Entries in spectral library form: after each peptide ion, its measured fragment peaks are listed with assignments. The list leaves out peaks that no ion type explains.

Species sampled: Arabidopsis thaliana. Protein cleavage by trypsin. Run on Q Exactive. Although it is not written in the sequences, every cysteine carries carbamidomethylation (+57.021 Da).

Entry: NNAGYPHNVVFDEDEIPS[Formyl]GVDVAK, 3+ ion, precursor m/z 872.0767
800.4131[100] "y(8)"
1701.7201[31] "b(15)"
1066.5115[25] "b(10)"
1213.5778[14] "b(11)"
1814.8024[13] "b(16)"
967.4409[12] "b(9)"
1401.6249[12] "y(13)"
1157.5680[12] "y(11)"
913.5015[12] "y(9)"
1548.7103[11] "y(14)"
400.7139[11] "y(8)++"
1328.6091[11] "b(12)"
1049.4844[10] "b(10)-NH3"
1572.6823[10] "b(14)"
1684.6993[9] "b(15)-NH3"
1457.6470[8] "b(13)"
950.4152[6] "b(9)-NH3"
685.3600[5] "y(7)-H2O"
1042.5457[5] "y(10)"
703.3731[5] "y(7)"
1048.0039[5] "y(19)++"
583.2751[5] "internal PS[Formyl]GVDV"
547.2986[5] "internal PHNVV"
507.1730[5] "internal FDED"
432.2481[5] "y(4)"
448.2314[4] "internal PHNV"
868.3733[4] "b(8)"
786.8380[4] "b(14)++"
1196.5446[4] "b(11)-NH3"
1311.5754[4] "b(12)-NH3"
1286.6184[4] "y(12)"
588.3386[3] "y(6)"
777.8315[2] "b(14)-H2O++"
782.4081[2] "y(8)-H2O"
694.3710[2] "internal PHNVVF"
1024.5367[2] "y(10)-H2O"
664.8070[2] "b(12)++"
Confidence: 90%